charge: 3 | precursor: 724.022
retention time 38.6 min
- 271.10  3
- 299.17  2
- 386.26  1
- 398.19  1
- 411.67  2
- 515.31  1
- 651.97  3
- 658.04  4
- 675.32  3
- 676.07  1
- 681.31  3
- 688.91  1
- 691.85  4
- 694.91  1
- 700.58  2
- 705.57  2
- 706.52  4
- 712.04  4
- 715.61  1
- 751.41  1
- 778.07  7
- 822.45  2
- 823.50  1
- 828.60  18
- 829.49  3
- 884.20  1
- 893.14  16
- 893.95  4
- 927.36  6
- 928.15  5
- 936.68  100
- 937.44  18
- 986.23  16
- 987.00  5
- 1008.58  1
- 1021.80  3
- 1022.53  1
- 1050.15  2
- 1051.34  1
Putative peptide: AGAVSETTATDSAAN[Deamidated]ATFEVKK
Match confidence: confident
Elemental formula: C91H148N24O37 | Monoisotopic mass: 2169.0437 Da | Intensity explained: 67% | Bond coverage: 8 of 21 | Residues the ladder does not order: T8-A9, T10-K22
What each peak is: a4 at 271.10; b4 at 299.17; y13++ at 691.85; y15++ at 778.07; y16++ at 828.60; y17++ at 893.14; y18++ at 936.68; y19++ at 986.23; y20++ at 1021.80; y21++ at 1050.15

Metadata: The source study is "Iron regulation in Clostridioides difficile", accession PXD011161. Organism: Clostridioides difficile 050-P50-2011. Conditions of this sample: material: cells (cytoplasmic proteome); genotype: wild type; treatment: low iron; dose: 0.2 µM iron; time: exponential growth phase; medium: Clostridium difficile minimal medium (CDMM). Peptides were produced with trypsin as the protease. Instrument: LTQ Orbitrap Elite (fragmentation by CID). MS2 resolution: low (0.5 m/z tolerance).